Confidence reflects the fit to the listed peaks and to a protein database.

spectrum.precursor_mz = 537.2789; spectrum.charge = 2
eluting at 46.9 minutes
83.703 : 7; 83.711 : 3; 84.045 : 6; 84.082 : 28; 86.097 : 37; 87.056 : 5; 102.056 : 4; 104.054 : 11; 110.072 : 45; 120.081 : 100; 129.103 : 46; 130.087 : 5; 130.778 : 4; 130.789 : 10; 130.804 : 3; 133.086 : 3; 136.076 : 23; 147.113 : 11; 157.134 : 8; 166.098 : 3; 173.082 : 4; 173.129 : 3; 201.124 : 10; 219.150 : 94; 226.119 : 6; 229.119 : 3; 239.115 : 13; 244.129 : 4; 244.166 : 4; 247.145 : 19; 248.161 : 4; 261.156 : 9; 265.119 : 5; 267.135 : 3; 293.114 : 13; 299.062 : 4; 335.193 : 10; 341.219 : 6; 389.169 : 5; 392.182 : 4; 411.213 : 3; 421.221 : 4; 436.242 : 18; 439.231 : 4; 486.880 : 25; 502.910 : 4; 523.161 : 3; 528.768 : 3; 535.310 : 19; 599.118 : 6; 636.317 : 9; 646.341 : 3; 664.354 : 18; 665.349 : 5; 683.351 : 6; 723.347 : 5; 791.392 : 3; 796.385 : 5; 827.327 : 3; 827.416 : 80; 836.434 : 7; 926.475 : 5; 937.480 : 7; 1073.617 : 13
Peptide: FVYEVTSTK
Match confidence: confident, 99%
Competing matches: nothing close
Monoisotopic mass: 1072.5441 Da | Error: -0.8 ppm | Cleavages seen: 7 of 8 | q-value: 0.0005 | Taxon: Homo sapiens | Measured neutral mass: 1072.543 Da
Explained peaks: imm. E-H2O = 84.05; imm. K-NH3 = 84.08; imm. E = 102.06; imm. F = 120.08; y1-H2O = 129.10; y1-NH3 = 130.09; imm. Y = 136.08; y1 = 147.11; internal VT-CO = 173.13; internal VT = 201.12; a2 = 219.15; internal EV = 229.12; b2 = 247.15; y2 = 248.16; internal YE-CO = 265.12; internal YE = 293.11; y3 = 335.19; internal VYE = 392.18; y4 = 436.24; precursor-NH3(2+) = 528.77; y5 = 535.31; y6-H2O = 646.34; y6 = 664.35; y7 = 827.42

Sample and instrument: The sample material stems from Homo sapiens. Experimental condition: material: leukemic blasts; clinical group: acute myeloid leukemia; extract: MHC class I peptides. The samples were not digested with a protease. MS/MS acquired on Q Exactive HF.